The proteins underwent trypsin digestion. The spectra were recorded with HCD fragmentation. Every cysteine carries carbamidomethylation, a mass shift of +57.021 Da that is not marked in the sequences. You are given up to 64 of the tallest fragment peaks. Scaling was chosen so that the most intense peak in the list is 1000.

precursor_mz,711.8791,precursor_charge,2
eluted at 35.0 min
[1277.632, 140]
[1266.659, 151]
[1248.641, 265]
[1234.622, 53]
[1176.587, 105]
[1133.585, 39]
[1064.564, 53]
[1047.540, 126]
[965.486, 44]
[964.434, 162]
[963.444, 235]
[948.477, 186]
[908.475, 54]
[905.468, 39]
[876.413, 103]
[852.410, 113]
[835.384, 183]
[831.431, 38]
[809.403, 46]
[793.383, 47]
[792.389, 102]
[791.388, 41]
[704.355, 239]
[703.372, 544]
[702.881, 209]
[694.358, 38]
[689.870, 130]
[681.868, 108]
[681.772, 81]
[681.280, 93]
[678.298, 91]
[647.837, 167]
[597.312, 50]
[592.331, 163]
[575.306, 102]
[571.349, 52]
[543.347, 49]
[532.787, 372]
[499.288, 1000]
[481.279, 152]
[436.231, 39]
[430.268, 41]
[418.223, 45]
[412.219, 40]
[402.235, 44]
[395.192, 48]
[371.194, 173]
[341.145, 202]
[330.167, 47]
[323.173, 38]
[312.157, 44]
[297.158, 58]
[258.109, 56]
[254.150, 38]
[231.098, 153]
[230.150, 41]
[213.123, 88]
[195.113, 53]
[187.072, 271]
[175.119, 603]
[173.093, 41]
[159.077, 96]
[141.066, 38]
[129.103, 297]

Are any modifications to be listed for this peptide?
No, there is none to report.

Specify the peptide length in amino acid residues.
11 residues long.

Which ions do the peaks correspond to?
175.119 [y1+]; 592.331 [y4+]; 852.410 [y6+]; 965.486 [y7+]; 1064.564 [y8+]; 532.787 [y8++]; 597.312 [y9++]; 647.837 [y10++]; 230.150 [b2+]; 571.349 [b5+]; 831.431 [b7+]; 1248.641 [b10+]; 575.306 [y4-NH3+]; 704.355 [y5-NH3+]; 835.384 [y6-NH3+]; 948.477 [y7-NH3+]; 1047.540 [y8-NH3+]; 1176.587 [y9-NH3+]; 1277.632 [y10-NH3+]; 213.123 [b2-NH3+]; 543.347 [a5+]; 702.881 [p-H2O++]; 703.372 [p-NH3++]; 231.098 [int TE]; 312.157 [int TEV-H2O]; 330.167 [int TEV]; 418.223 [int NFR]

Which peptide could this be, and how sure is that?
KTEVLMENFRR - 0.99

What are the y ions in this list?
y1, y4, y6, y7, y8, y9 and y10.

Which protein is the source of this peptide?
RuvB-like 1 (RUVBL1, Q9Y265), residues 108 to 118.

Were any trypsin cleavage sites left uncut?
2 missed, following K1 and R10.